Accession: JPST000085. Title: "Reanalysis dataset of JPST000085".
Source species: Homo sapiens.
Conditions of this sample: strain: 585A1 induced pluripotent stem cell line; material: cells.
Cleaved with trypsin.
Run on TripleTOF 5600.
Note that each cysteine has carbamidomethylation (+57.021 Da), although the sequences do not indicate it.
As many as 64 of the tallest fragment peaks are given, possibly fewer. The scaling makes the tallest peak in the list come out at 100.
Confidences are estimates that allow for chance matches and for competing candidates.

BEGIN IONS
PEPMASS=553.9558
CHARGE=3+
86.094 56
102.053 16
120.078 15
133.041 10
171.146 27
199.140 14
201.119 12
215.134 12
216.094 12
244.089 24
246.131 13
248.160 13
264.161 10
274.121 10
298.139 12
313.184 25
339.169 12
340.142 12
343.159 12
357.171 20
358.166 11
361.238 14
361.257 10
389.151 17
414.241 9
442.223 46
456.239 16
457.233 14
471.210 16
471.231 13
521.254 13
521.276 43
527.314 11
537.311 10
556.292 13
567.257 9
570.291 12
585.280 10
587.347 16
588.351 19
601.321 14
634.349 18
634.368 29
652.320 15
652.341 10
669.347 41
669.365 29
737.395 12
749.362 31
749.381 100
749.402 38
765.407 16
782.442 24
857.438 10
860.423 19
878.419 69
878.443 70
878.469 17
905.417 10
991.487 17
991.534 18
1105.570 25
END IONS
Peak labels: 248.160: y2; 361.238: y3; 521.276: y4; 634.368: y5; 749.381: y6; 878.419: y7; 1105.570: y9; 313.184: b3; 442.223: b4; 669.365: b6; 782.442: b7; 860.423: y7-H2O; 601.321: y10-NH3 2+; 537.311: b5-H2O; 652.320: b6-NH3; 765.407: b7-NH3; 171.146: a2; 274.121: internal-LC; 343.159: internal-VNE; 389.151: internal-DLC; 86.094: L/I immonium; 133.041: C(cam) immonium
Top candidate: VVNEINIEDLCLTK
ID confidence: firm
PTMs: only the fixed ones
Elemental formula: C71H122N18O25S
Precursor error: -5.6 ppm
Share of listed intensity explained: 48%
From protein: CDGSH iron-sulfur domain-containing protein 2 (CISD2, Q8N5K1)
Protein positions: 82-95
Protein's organism: Homo sapiens
Measured neutral mass: 1658.846 Da
Order not fixed by the main ion series: V1-N3, T13-K14